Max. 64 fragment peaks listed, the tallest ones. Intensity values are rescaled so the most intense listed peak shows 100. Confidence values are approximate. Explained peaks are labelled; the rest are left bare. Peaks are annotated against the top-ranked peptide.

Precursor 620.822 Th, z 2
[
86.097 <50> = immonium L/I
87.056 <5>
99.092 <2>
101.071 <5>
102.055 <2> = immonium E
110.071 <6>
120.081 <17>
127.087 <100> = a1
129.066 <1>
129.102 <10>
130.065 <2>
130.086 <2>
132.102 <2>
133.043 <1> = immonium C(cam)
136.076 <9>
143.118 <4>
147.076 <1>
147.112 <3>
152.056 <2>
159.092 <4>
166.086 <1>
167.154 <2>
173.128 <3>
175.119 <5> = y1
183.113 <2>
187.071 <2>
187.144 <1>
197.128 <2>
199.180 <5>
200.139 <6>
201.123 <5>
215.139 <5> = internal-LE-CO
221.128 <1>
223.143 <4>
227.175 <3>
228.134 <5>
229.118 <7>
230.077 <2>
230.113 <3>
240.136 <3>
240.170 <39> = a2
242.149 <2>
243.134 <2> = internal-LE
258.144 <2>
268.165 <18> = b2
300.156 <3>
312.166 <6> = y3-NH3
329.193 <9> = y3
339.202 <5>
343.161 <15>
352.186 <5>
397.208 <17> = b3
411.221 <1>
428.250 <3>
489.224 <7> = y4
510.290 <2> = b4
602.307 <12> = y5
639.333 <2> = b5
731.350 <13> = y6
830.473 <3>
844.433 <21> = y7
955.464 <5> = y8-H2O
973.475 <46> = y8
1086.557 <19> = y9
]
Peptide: (cam)-PLELELC(cam)PGR
Assignment confidence: likely
Neutral mass: 1239.629 Da

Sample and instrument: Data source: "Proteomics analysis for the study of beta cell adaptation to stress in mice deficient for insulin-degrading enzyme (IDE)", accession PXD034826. The specimen is from Mus musculus. The peptides come from proteins digested with trypsin. Acquired on timsTOF. These are deconvoluted peaks, so an ion of higher charge, the precursor included, can appear at its 1+ m/z.